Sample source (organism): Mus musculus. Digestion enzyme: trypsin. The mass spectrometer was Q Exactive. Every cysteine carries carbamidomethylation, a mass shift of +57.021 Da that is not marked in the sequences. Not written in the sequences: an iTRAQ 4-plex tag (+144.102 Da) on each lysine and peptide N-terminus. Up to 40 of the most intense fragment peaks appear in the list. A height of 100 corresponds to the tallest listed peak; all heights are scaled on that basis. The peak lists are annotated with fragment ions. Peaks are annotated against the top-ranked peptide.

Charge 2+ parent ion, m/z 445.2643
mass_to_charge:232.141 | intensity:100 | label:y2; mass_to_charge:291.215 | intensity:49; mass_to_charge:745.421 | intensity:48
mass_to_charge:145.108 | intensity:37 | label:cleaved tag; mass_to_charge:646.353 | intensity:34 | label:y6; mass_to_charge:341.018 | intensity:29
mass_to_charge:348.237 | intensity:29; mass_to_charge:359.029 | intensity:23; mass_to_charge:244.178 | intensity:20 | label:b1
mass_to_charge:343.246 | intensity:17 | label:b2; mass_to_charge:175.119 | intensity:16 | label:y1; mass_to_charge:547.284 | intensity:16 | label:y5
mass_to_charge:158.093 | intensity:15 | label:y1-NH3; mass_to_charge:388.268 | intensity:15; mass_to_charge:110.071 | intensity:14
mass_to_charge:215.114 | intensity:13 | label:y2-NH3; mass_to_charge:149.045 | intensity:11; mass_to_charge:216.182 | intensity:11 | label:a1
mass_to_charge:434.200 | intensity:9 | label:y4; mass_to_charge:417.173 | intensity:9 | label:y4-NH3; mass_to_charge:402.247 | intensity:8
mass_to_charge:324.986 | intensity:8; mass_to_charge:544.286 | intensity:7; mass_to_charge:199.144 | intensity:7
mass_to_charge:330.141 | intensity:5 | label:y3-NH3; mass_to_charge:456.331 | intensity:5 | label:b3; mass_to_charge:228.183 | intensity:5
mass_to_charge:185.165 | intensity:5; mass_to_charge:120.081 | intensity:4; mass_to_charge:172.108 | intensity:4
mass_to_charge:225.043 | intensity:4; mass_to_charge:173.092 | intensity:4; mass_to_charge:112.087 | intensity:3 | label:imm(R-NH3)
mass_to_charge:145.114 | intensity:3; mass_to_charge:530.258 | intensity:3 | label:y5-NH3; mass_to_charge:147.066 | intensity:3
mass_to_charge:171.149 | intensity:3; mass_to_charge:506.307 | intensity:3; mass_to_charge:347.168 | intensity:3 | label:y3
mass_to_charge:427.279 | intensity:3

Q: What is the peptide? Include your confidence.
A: VVISN(+0.98)GR (confidence 99%)